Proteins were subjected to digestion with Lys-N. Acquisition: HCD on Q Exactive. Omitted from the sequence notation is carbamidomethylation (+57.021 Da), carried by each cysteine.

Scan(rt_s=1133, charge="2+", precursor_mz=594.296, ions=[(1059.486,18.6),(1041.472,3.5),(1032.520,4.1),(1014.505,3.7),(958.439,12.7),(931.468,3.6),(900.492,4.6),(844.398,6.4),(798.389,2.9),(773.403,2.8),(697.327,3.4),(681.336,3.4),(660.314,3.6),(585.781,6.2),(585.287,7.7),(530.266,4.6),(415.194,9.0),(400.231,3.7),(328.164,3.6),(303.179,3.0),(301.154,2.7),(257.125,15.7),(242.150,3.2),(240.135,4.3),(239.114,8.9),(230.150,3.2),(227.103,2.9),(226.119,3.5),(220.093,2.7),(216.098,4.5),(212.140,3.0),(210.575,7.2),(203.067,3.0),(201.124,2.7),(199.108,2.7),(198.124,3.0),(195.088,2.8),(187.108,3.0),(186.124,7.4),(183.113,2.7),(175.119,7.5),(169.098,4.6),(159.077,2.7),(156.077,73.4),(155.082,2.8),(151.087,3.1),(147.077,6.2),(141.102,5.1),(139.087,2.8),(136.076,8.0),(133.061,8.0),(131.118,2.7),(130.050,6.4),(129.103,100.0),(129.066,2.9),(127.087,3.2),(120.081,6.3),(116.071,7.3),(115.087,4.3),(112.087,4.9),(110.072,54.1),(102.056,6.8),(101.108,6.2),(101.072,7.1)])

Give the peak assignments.
immonium Q 101.072; a1 101.108; immonium H 110.072; y1 156.077; internal SA 159.077; b2-NH3 169.098; internal IS-H2O 183.113; b2 186.124; internal IS 201.124; b3-NH3 226.119; y2-H2O 239.114; y2 257.125; y3 328.164; y4 415.194; prec-H2O²⁺ 585.287; prec-NH3²⁺ 585.781; b7 660.314; b8 773.403; b10 931.468; b11-H2O 1014.505; b11 1032.520; y11-H2O 1041.472; y11 1059.486

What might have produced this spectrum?
KGGGMQTISATH 0.99